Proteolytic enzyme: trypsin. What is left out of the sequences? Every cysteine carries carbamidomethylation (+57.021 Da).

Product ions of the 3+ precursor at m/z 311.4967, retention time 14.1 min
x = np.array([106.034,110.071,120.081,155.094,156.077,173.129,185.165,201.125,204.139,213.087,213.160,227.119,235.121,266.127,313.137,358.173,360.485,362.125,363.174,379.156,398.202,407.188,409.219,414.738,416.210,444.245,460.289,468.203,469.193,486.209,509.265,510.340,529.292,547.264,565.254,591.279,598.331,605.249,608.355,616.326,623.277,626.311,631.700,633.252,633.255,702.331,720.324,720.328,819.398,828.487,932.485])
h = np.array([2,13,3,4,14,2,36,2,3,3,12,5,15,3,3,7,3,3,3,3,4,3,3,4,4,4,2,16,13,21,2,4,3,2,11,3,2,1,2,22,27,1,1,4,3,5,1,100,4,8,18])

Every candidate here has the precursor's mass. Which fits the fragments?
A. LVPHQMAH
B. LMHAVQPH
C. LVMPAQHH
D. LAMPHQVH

Best fit: A

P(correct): 0.99
Explained peaks: imm. H = 110.071, y1 = 156.077, a2 = 185.165, b2 = 213.160, y2 = 227.119, int(PHQ) = 363.174, y4-H2O = 468.203, y4-NH3 = 469.193, y4 = 486.209, int(PHQMA) = 565.254, y5 = 623.277, y6 = 720.324, y7 = 819.398, parent = 932.485